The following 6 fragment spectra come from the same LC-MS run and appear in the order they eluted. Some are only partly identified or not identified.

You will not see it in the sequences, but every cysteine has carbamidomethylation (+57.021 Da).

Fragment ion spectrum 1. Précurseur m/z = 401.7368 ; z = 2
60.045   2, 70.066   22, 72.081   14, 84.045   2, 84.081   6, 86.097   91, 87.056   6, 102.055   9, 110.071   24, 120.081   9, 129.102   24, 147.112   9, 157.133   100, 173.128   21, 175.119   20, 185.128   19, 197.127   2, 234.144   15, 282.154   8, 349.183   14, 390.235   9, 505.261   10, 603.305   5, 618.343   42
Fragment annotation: 147.112: y1 +K; 234.144: y2 +S; 390.235: y4 +GV; 505.261: y5 +D; 618.343: y6 +L; 185.128: b2 +AI; 129.102: y1-H2O; 157.133: a2; 60.045: S immonium; 72.081: V immonium; 84.081: K-NH3 immonium; 86.097: L/I immonium
Peptide: AILDGVSK [75%]; or AIIDGVSK [25%]
Leucine and isoleucine cannot be told apart here.

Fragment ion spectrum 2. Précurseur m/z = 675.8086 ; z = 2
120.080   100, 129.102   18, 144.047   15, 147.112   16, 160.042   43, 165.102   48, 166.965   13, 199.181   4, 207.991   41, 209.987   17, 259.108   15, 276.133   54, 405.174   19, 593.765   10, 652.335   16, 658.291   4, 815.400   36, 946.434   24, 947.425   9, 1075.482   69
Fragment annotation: 147.112: y1 +K; 652.335: y5; 815.400: y6 +Y; 946.434: y7 +M; 1075.482: y8 +E; 276.133: b2 +FQ; 405.174: b3 +E; 129.102: y1-H2O; 593.765: y9-NH3^2+; 259.108: b2-NH3; 120.080: F immonium
Peptide: FQEMYSFRDK [99%]

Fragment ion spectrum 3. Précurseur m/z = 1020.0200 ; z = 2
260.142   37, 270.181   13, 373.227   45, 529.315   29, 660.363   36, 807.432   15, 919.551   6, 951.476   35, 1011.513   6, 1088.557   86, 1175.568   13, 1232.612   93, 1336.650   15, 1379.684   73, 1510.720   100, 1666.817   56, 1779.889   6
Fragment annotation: 1088.557: y11; 1232.612: y13 +GS; 1510.720: y15 +MF; 1666.817: y17 +GV; 1779.889: y18 +I; 260.142: b2 +MK; 373.227: b3 +I; 529.315: b5 +GV; 660.363: b6 +M; 807.432: b7 +F; 951.476: b9 +GS; 1379.684: b13; 1011.513: p-NH3^2+; 270.181: int. IGV
Peptide: MKIGVMFGSPETTTGGNALK [90%]

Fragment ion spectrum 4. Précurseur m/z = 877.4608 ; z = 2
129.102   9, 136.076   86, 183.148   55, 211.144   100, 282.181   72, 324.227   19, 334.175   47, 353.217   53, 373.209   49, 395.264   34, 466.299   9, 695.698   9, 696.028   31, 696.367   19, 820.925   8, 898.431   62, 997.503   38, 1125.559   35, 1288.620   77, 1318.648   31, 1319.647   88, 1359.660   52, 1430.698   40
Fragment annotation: 898.431: y8; 997.503: y9 +V; 1125.559: y10 +Q; 1288.620: y11 +Y; 1359.660: y12 +A; 1430.698: y13 +A; 820.925: y15^2+ +PL; 211.144: b2 +LP; 324.227: b3 +L; 395.264: b4 +A; 466.299: b5 +A; 129.102: y1-H2O; 183.148: a2; 282.181: int. PLA; 353.217: int. PLAA; 136.076: Y immonium
Peptide: LPLAAYQVSGEYAMIK [99%]

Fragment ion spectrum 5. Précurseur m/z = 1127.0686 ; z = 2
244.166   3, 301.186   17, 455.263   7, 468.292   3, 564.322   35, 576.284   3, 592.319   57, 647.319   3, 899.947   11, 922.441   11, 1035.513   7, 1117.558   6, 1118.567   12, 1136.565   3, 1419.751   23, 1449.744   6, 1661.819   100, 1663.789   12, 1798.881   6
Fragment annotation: 244.166: y2 +PK; 301.186: y3 +G; 576.284: y6 +GSM; 647.319: y7 +A; 922.441: y10 +GFA; 1035.513: y11 +L; 1136.565: y12 +T; 1449.744: y15 +ALE; 1661.819: y17 +PD; 1798.881: y18 +H; 899.947: y18^2+; 455.263: b5; 592.319: b6 +H; 1117.558: b11; 564.322: a6; 1118.567: p-NH3^2+
Peptide: AIAQAHPDALETLGFAAGSMGPK [90%]

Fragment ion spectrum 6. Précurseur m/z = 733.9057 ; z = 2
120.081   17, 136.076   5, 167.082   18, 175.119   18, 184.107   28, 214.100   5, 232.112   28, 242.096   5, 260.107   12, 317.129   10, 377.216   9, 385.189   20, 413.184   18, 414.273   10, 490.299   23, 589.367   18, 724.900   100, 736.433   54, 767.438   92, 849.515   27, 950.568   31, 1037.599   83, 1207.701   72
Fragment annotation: 175.119: y1 +R; 377.216: y3 +TT; 490.299: y4 +L; 589.367: y5 +V; 736.433: y6 +F; 849.515: y7 +L; 950.568: y8 +T; 1037.599: y9 +S; 1207.701: y11 +GL; 260.107: b2 +QM; 317.129: b3 +G; 242.096: b2-H2O; 413.184: b4-NH3; 232.112: a2; 724.900: p-H2O^2+; 120.081: F immonium
Peptide: QMGLSTLFVLTTR [99%]

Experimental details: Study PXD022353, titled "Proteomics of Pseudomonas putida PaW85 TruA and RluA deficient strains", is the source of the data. The sample is from Pseudomonas putida KT2440. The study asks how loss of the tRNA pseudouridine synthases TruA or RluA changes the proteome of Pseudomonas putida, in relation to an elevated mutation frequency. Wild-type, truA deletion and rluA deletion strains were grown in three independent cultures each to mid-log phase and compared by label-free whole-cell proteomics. Recorded for this sample: strain: PaW85 (KT2440 isogenic); material: whole cells; genotype: wild type; medium: M9 glucose + casamino acids; time: mid-log phase. The protease here was trypsin. The data come from LTQ Orbitrap XL.